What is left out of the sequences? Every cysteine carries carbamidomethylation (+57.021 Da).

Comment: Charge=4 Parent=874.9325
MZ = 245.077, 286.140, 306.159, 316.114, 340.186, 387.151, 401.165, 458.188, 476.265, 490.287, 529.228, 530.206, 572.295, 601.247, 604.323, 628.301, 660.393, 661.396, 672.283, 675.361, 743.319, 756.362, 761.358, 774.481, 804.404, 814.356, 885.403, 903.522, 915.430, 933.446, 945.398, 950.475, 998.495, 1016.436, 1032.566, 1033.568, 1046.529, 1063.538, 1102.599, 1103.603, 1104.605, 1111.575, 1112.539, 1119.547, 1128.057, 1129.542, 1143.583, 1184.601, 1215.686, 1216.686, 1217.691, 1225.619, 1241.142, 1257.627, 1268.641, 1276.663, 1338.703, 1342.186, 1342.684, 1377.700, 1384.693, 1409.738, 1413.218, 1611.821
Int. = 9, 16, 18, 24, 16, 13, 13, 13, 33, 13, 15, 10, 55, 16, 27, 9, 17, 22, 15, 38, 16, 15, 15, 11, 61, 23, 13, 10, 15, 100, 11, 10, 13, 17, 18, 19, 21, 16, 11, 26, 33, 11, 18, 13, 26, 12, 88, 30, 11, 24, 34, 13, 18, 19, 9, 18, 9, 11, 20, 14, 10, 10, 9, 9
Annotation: 306.159 -> y2+ +MR; 476.265 -> y4+ +GI; 604.323 -> y5+ +Q; 675.361 -> y6+ +A; 804.404 -> y7+ +E; 933.446 -> y8+ +E; 1046.529 -> y9+ +L; 1143.583 -> y10+ +P; 572.295 -> y10++; 1257.627 -> y11+ +N; 1063.538 -> y18++; 1128.057 -> y19++ +E; 1184.601 -> y20++ +I; 1241.142 -> y21++ +L; 1276.663 -> y22++ +A; 1342.186 -> y23++ +M; 1377.700 -> y24++ +A; 1413.218 -> y25++ +A; 286.140 -> b3+ +DVA; 401.165 -> b4+ +D; 530.206 -> b5+ +E; 601.247 -> b6+ +A; 672.283 -> b7+ +A; 743.319 -> b8+ +A; 814.356 -> b9+ +A; 945.398 -> b10+ +M; 1016.436 -> b11+ +A; 915.430 -> y8-H2O+; 1119.547 -> y19-NH3++; 245.077 -> internal DE; 316.114 -> internal ADE; 340.186 -> internal PLE; 387.151 -> internal ADEA; 458.188 -> internal EEAQ; 1342.684 -> y23++ iso1
Best hit: DVADEAAAAMALIENIQREDLNPLEEAQGIMR - almost certain
Modified residues: none; Formula: C146H242N42O53S2; Precursor error: +1.0 ppm; Cleavages seen: 21 of 31; Protein's organism: Cupriavidus necator; Measured neutral mass: 3495.701 Da; Order taken from the database: D1-A3, N15-L21, G29-I30, M31-R32

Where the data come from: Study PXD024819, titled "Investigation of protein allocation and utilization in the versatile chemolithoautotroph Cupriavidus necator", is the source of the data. Derived from Cupriavidus necator H16. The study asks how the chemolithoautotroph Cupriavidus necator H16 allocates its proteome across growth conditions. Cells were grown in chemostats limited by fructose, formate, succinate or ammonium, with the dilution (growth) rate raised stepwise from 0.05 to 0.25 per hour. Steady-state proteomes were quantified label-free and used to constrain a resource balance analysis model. Sample conditions: strain: H16 (DSM 428); genome: GCA_000009285.2; material: whole cells; setting: chemostat steady state; medium: minimal medium, ammonium limitation (fructose carbon source); dilution rate: 0.25 per hour. Digestion of the proteins employed trypsin. The fragmentation method was HCD, and the measurements were made on Q Exactive HF.